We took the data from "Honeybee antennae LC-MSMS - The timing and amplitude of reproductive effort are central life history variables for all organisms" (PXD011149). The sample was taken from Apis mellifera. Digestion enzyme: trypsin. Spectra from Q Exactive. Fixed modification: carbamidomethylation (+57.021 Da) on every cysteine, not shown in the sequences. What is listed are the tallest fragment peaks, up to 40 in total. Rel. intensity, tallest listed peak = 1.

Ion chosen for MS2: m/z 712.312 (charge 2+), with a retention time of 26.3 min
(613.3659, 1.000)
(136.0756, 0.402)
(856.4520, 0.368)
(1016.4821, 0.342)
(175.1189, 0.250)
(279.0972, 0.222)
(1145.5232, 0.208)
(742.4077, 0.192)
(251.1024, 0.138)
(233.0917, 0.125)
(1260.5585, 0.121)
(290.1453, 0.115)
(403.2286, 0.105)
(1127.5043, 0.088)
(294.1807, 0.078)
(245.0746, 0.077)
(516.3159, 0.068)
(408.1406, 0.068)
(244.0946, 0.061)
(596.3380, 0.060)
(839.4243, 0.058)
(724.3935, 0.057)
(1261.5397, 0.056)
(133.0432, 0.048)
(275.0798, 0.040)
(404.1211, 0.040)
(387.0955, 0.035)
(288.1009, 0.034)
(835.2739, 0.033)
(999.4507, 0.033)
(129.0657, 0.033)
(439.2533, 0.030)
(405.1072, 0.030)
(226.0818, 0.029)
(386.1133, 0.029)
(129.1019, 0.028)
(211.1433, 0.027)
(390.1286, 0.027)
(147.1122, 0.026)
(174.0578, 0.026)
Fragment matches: 133.0432 (immonium C(cam)), 136.0756 (immonium Y), 175.1189 (y1), 211.1433 (int. PL), 226.0818 (int. NE-H2O), 244.0946 (int. NE), 245.0746 (int. DE), 251.1024 (a2), 275.0798 (int. CN), 279.0972 (b2), 290.1453 (y2), 386.1133 (int. ECN-H2O), 387.0955 (int. DEC-H2O), 390.1286 (b3-H2O), 403.2286 (y3), 404.1211 (int. ECN), 405.1072 (int. DEC), 408.1406 (b3), 439.2533 (int. PLLD), 516.3159 (y4), 596.3380 (y5-NH3), 613.3659 (y5), 724.3935 (y6-H2O), 742.4077 (y6), 839.4243 (y7-NH3), 856.4520 (y7), 999.4507 (y8-NH3), 1016.4821 (y8), 1127.5043 (y9-H2O), 1145.5232 (y9), 1260.5585 (y10)
Suggested sequence: YDECNEPLLDR
Confidence: secure, 99%
Chemical formula: C59H90N16O23S | Explained intensity: 91% | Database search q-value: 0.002 | Protein: Neurexin-4 isoform X1 (LOC551807, A0A7M7MMK6) | Precursor neutral mass: 1422.609 Da | Order not shown by the fragments: none